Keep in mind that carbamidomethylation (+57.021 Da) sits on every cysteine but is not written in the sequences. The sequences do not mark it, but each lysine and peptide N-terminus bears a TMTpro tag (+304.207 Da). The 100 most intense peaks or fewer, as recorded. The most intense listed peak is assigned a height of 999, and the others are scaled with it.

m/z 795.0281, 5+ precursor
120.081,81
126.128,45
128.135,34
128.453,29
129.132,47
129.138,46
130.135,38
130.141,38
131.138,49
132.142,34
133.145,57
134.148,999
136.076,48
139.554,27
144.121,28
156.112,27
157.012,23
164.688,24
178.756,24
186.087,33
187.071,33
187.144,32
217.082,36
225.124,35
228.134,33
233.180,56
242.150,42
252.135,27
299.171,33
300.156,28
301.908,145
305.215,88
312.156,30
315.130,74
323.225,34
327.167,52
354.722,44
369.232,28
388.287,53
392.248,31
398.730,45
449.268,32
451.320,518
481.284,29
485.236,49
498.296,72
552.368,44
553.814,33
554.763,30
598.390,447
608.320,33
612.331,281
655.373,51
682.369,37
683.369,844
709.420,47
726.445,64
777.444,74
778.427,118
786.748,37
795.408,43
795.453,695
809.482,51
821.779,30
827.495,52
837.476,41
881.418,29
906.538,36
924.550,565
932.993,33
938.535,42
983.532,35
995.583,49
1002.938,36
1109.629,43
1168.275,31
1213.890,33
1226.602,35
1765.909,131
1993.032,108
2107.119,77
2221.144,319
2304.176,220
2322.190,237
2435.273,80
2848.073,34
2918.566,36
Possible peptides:
* SGYAIQADEEQLRVQLDTIQGELNAPTQFK (99%)
Mods: only the fixed ones; Chemical formula: C162[13C]14H282N42[15N]4O57; Calculated mass: 3970.0933 Da; Matched intensity: 73%; Backbone bonds with an ion: 17 of 29; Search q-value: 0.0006; Measured neutral mass: 3970.104 Da; Order taken from the database: I5-R13, L16-D17, Q20-L23
Marked peaks: 120.081 (Imm-F), 126.128 (tag reporter), 128.135 (tag reporter), 129.132 (tag reporter), 129.138 (tag reporter), 130.135 (tag reporter), 130.141 (tag reporter), 131.138 (tag reporter), 132.142 (tag reporter), 133.145 (tag reporter), 134.148 (tag reporter), 136.076 (Imm-Y), 186.087 (int(QG)), 187.071 (int(AD)), 217.082 (int(DT)), 228.134 (int(VQ)), 242.150 (int(IQ)), 299.171 (int(IQG)), 300.156 (int(GEL)), 305.215 (whole tag), 315.130 (int(QAD)), 327.167 (int(PTQ)), 392.248 (b1), 449.268 (b2), 451.320 (y1), 498.296 (y6^2), 598.390 (y2), 612.331 (b3), 655.373 (a4), 683.369 (b4), 709.420 (y3-NH3), 726.445 (y3), 809.482 (y4-H2O), 827.495 (y4), 906.538 (y5-H2O), 924.550 (y5), 932.993 (b14^2), 995.583 (y6), 1109.629 (y7), 1765.909 (b13), 1993.032 (b15), 2107.119 (y16), 2221.144 (b17), 2304.176 (b18-H2O), 2322.190 (b18), 2435.273 (b19)

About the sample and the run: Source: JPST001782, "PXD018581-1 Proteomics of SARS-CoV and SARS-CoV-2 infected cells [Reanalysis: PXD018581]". Samples were multiplexed with TMT labelling, so each run holds several conditions. The sample: organism: Homo sapiens; strain: H1299; material: cells. The digestion used trypsin. Data were collected on Q Exactive HF-X.